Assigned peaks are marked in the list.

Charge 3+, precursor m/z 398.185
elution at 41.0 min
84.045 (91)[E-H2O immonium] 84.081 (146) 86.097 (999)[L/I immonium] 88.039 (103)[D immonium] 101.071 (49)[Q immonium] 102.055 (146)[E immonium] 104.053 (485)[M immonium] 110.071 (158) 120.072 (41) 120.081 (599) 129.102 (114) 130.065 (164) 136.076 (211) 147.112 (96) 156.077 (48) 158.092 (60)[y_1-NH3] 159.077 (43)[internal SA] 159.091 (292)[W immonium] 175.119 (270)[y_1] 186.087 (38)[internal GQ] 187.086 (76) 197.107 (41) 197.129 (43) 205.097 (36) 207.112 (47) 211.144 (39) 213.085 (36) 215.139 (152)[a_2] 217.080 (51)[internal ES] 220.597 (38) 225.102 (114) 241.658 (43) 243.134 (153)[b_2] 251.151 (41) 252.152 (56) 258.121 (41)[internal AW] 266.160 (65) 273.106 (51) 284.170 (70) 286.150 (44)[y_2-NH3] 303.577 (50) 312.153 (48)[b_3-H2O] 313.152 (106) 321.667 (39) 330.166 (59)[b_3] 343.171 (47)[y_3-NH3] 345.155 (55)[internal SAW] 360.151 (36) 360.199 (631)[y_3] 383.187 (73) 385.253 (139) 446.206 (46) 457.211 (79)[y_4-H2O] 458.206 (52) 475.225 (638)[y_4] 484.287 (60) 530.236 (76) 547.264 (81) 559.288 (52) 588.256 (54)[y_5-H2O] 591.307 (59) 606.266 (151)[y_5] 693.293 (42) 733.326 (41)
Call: IESAWMDGQR (confidence 99%)
Modified residues: none
Elemental formula: C50H77N15O17S
Matched intensity: 59%
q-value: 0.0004
From protein: Low-density lipoprotein receptor-related protein 2 (LRP2, F1N6H1)
Taxon: Bos taurus

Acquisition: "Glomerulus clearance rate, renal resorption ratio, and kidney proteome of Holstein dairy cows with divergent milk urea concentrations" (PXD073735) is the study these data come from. Origin (species): Bos taurus. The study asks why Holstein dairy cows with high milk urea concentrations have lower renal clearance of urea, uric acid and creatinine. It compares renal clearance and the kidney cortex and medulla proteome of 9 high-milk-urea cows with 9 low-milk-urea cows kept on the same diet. Recorded for this sample: strain: German Holstein; material: kidney cortex and medulla; medium: total mixed ration, 15% crude protein. Proteins were subjected to digestion with trypsin. The data come from Q Exactive HF.